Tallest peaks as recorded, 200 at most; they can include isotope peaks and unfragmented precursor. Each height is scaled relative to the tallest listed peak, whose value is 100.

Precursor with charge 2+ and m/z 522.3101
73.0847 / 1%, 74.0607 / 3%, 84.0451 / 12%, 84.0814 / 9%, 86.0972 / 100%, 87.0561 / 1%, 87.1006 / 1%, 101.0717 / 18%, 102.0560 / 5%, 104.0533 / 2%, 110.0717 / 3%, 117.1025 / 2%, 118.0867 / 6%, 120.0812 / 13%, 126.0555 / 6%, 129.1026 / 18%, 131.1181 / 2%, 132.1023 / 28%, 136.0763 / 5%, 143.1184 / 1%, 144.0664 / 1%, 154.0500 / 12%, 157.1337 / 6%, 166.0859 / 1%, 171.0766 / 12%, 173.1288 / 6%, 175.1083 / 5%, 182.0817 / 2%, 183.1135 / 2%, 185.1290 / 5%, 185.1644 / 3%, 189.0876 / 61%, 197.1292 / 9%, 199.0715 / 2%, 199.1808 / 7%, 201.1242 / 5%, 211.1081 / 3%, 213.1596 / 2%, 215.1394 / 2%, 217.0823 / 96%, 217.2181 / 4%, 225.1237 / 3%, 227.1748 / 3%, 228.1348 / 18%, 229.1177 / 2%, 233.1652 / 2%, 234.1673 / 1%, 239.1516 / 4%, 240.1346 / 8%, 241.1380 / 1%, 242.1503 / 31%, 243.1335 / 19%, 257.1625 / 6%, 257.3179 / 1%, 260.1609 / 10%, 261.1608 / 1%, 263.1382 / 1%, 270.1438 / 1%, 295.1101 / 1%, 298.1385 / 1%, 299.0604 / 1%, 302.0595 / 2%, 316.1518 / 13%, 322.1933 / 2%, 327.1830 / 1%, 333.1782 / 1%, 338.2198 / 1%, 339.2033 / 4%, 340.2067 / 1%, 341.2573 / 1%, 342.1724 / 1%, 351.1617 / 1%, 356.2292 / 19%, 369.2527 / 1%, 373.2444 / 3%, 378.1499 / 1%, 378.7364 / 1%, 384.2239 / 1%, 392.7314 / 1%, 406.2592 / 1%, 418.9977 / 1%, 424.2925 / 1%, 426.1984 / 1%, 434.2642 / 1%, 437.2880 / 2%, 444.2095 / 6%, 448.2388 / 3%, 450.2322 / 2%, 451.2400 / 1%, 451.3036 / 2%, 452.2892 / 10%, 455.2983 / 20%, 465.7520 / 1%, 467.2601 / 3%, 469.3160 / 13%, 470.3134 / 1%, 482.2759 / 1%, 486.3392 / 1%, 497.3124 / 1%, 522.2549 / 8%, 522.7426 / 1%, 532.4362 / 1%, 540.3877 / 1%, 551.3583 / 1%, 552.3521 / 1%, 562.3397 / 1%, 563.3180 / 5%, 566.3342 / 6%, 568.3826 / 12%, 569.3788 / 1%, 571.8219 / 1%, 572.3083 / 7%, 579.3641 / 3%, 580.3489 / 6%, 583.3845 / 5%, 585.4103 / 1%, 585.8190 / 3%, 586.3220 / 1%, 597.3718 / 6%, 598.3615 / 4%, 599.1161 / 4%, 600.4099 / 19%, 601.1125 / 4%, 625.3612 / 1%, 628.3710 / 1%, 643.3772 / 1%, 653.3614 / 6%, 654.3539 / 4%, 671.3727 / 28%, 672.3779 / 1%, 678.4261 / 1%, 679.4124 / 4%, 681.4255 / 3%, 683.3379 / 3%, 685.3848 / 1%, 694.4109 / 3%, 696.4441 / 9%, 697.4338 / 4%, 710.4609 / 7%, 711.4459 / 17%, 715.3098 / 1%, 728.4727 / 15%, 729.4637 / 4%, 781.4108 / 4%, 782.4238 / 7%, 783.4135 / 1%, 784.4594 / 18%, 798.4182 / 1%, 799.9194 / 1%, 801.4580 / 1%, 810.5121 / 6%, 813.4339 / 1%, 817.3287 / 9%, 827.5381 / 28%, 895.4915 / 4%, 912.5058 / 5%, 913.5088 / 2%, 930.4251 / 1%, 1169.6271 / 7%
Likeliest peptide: SEVQKVLQI
Posterior probability: 99%
Modified residues: none; Elemental formula: C46H82N12O15; Calculated mass: 1042.6023 Da; Precursor error: +3.2 ppm; Bonds covered: 7 of 8; Organism: Homo sapiens; Order not shown by the fragments: S1-E2
Assigned peaks: 132.1023: y1; 260.1609: y2; 373.2444: y3; 600.4099: y5; 728.4727: y6; 827.5381: y7; 217.0823: b2; 316.1518: b3; 444.2095: b4; 572.3083: b5; 671.3727: b6; 784.4594: b7; 392.7314: b7^2; 242.1503: y2-18; 243.1335: y2-17; 583.3845: y5-17; 711.4459: y6-17; 356.2292: y6-17^2; 810.5121: y7-17; 199.0715: b2-18; 298.1385: b3-18; 426.1984: b4-18; 653.3614: b6-18; 654.3539: b6-17; 327.1830: b6-18^2; 384.2239: b7-17^2; 895.4915: b8-17; 189.0876: a2; 643.3772: a6; 185.1644: int VL-28; 201.1242: int EV-28; 211.1081: int EV-18; 213.1596: int VL; 228.1348: int VQ; 229.1177: int EV; 257.1625: int QK; 341.2573: int KVL; 455.2983: int VQKV; 469.3160: int QKVL; 84.0451: immonium E-18; 84.0814: immonium K-17; 86.0972: immonium L/I; 101.0717: immonium Q; 102.0560: immonium E; 87.1006: immonium L/I+i; 672.3779: b6+i

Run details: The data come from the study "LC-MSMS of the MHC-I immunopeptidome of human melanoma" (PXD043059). This one is from Homo sapiens. Experimental condition: extract: MHC class I immunoprecipitated peptides. Data were acquired on peptides that had not been treated with a protease. Instrument for these spectra: orbitrap.